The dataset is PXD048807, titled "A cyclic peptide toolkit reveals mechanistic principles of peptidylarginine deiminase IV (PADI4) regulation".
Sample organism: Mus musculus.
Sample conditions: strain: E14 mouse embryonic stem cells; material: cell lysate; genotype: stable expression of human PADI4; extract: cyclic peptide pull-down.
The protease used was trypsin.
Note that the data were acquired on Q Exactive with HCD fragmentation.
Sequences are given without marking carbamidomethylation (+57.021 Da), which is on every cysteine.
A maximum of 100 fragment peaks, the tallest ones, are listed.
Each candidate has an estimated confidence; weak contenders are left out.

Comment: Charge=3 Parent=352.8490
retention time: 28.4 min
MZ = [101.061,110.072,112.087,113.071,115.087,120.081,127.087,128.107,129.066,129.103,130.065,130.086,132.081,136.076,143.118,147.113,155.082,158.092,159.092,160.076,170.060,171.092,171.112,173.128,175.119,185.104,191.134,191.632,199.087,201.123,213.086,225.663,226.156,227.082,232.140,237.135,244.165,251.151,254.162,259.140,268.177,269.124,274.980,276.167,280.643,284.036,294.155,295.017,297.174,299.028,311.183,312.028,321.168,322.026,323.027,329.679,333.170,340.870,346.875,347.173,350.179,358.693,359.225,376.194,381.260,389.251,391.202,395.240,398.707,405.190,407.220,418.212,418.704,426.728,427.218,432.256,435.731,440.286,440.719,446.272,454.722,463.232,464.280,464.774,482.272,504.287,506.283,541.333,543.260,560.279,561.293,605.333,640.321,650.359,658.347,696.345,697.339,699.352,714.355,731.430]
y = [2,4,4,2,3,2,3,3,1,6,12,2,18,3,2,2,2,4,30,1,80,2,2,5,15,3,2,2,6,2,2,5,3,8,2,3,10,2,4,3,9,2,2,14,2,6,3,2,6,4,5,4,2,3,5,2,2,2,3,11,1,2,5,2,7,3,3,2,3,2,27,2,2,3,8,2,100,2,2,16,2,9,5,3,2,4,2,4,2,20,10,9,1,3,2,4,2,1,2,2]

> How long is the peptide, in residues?
9 residues in total.

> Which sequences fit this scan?
- WGPRPSSNR (confidence 99%)

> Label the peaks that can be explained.
y1 (175.12), y3 (376.19), y5 (560.28), y5++ (280.64), y6++ (358.69), y7++ (407.22), y8++ (435.73), y1-NH3 (158.09), y6-NH3 (699.35), y6-NH3++ (350.18), y7-NH3++ (398.71), y8-H2O++ (426.73), y8-NH3++ (427.22), precursor-NH3+++ (347.17), GPR internal (311.18), immonium R-NH3 (112.09), immonium W (159.09)

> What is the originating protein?
Protein PRRC2C (Prrc2c, Q3TLH4), residues 968 to 976.

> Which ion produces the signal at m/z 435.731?
Ion y8++ is the peak at m/z 435.731: the last 8 residues (GPRPSSNR), charge 2+.

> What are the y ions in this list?
y1, y3, y5, y6, y7 and y8.